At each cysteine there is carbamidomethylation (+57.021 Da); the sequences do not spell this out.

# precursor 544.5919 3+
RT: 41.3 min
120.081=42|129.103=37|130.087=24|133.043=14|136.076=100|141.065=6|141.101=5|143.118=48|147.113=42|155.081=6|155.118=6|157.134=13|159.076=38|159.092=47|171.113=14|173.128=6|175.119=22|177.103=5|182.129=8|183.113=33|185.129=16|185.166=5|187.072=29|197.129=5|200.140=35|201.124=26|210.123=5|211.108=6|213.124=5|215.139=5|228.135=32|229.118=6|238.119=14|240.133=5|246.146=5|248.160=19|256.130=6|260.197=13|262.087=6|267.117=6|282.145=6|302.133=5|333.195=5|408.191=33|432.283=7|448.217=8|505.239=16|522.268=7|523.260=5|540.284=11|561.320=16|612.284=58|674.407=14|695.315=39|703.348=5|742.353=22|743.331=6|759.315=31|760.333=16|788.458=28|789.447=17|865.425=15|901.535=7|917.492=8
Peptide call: QVGPTGYGLM[Oxidation]GFCTK 99%
PTMs: oxidation on M10
Elemental formula: C71H110N18O22S2
Calculated monoisotopic mass: 1630.7483 Da
Backbone bonds with an ion: 8 of 14
Measured neutral mass: 1630.754 Da
What each peak is:
| m/z | ion |
|---|---|
| 120.081 | immonium F |
| 129.103 | y1-H2O |
| 130.087 | y1-NH3 |
| 133.043 | immonium C(cam) |
| 136.076 | immonium Y |
| 141.065 | internal-TG-H2O |
| 143.118 | internal-GL-CO |
| 147.113 | y1 |
| 155.081 | internal-GP |
| 159.076 | internal-TG |
| 171.113 | internal-GL |
| 200.140 | a2 |
| 210.123 | b2-H2O |
| 211.108 | b2-NH3 |
| 228.135 | b2 |
| 238.119 | internal-GPT-H2O |
| 248.160 | y2 |
| 256.130 | internal-GPT |
| 262.087 | internal-CT |
| 408.191 | y3 |
| 522.268 | b6-H2O |
| 523.260 | b6-NH3 |
| 540.284 | b6 |
| 612.284 | y5 |
| 695.315 | y6-CH4SO |
| 703.348 | b7 |
| 742.353 | b8-H2O |
| 743.331 | b8-NH3 |
| 759.315 | y6 |
| 865.425 | y8-CH4SO |

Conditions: The origin of the sample is Sordaria macrospora. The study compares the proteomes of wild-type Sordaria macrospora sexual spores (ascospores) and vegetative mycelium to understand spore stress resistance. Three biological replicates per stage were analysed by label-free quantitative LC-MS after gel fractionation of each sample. Proteins were subjected to digestion with trypsin. Acquisition details: instrument Q Exactive HF, fragmentation HCD.